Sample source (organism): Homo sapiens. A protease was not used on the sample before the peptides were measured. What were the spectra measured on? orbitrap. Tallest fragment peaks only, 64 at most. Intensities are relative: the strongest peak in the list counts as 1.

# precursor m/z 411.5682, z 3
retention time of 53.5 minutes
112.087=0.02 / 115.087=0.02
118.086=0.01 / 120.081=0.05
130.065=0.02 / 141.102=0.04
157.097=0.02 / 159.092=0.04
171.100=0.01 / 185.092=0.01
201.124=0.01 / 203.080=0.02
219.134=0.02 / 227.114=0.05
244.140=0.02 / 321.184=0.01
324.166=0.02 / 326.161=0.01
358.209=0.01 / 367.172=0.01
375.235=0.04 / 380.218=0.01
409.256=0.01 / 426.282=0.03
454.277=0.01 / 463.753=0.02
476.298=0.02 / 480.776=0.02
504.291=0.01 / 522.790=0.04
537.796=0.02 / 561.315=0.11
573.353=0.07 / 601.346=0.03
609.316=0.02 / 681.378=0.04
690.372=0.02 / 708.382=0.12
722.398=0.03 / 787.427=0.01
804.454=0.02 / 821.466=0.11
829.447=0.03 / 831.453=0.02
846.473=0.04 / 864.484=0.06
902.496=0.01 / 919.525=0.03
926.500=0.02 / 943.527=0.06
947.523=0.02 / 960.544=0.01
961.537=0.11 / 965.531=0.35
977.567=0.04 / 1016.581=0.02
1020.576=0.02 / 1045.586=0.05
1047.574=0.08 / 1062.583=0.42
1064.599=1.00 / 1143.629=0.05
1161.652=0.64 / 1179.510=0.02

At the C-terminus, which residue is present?
Residue: valine (V).

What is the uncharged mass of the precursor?
Neutral mass: 1231.683 Da; formula: (m/z − 1.00728) × 3.

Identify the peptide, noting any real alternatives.
APSRIFWRTV - very strong

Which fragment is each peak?
118.086 [y1+], 219.134 [y2+], 375.235 [y3+], 561.315 [y4+], 708.382 [y5+], 821.466 [y6+], 977.567 [y7+], 1064.599 [y8+], 1161.652 [y9+], 201.124 [y2-H2O+], 358.209 [y3-NH3+], 690.372 [y5-H2O+], 960.544 [y7-NH3+], 480.776 [y7-NH3++], 1047.574 [y8-NH3+], 141.102 [a2+], 157.097 [PS-CO internal], 185.092 [PS internal], 244.140 [SR internal], 454.277 [PSRI internal], 504.291 [SRIF internal], 601.346 [PSRIF internal], 787.427 [PSRIFW internal], 112.087 [R-NH3 immonium], 120.081 [F immonium], 159.092 [W immonium]

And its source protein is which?
Large ribosomal subunit protein uL13 (RPL13A, P40429), residues 75 to 84.

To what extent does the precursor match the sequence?
The theoretical value, m/z 411.5681, yields a relative error of +0.2 ppm.

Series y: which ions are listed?
y1, y2, y3, y4, y5, y6, y7, y8 and y9.

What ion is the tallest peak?
m/z 1064.599 is assigned as y8+, that is, the last 8 residues (SRIFWRTV), charge 1+.